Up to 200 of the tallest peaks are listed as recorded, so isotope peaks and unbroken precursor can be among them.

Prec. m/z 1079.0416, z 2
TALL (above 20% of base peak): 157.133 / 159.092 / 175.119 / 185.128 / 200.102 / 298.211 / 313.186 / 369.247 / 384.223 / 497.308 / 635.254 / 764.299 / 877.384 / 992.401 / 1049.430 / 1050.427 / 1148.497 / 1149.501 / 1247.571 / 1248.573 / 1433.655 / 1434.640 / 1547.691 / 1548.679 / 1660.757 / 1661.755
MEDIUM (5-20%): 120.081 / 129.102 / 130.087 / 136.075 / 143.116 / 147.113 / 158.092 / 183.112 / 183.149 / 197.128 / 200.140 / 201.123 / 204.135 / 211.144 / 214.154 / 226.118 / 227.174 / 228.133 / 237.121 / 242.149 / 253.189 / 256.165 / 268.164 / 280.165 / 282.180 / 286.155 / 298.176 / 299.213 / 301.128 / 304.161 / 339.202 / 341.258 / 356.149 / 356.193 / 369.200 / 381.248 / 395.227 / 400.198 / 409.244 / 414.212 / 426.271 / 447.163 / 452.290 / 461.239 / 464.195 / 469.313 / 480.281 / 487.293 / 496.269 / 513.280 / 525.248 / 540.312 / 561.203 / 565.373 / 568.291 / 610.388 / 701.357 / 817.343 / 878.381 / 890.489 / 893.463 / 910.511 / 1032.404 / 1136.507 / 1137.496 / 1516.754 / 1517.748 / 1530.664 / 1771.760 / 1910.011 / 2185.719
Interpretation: LALAQLNWVVGDIEGNC(cam)ER (very high, 99%)
Mods: carbamidomethylation on C17 | Intensity explained: 74% | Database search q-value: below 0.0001 | Protein's organism: Proteus mirabilis | Neutral mass: 2156.069 Da
Peak assignments:
mz,ion
157.133,a2
158.092,y1-NH3
159.092,W immonium
175.119,y1
185.128,b2
200.102,int(AQ)
200.140,int(LN-CO)
214.154,int(QL-CO)
228.133,int(LN)
242.149,int(QL)
256.165,int(ALA)
286.155,y2-H2O
298.211,b3
299.213,b3 isotope
301.128,int(NW)
304.161,y2
313.186,int(LAQ)
356.193,int(QLN)
369.247,b4
384.223,int(ALAQ)
400.198,int(NWV)
414.212,int(LNW)
426.271,int(LAQL)
447.163,y3-NH3
464.195,y3
469.313,a5
480.281,b5-NH3
497.308,b5
513.280,int(LNWV)
561.203,y4-NH3
610.388,b6
635.254,y5
764.299,y6
877.384,y7
878.381,y7 isotope
910.511,b8
992.401,y8
1032.404,y9-NH3
1049.430,y9
1050.427,y9 isotope
1148.497,y10
1149.501,y10 isotope
1247.571,y11
1248.573,y11 isotope
1433.655,y12
1530.664,y13-NH3
1547.691,y13
1660.757,y14
1661.755,y14 isotope

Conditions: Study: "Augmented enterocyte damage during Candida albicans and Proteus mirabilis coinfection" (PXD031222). The study's record names Candida albicans and Proteus mirabilis HI4320. The sample: strain: HI4320; medium: KBM cell culture medium; treatment: none (unconditioned medium); time: 5 h. Protein digestion was performed with trypsin. Acquisition was done on Q Exactive HF.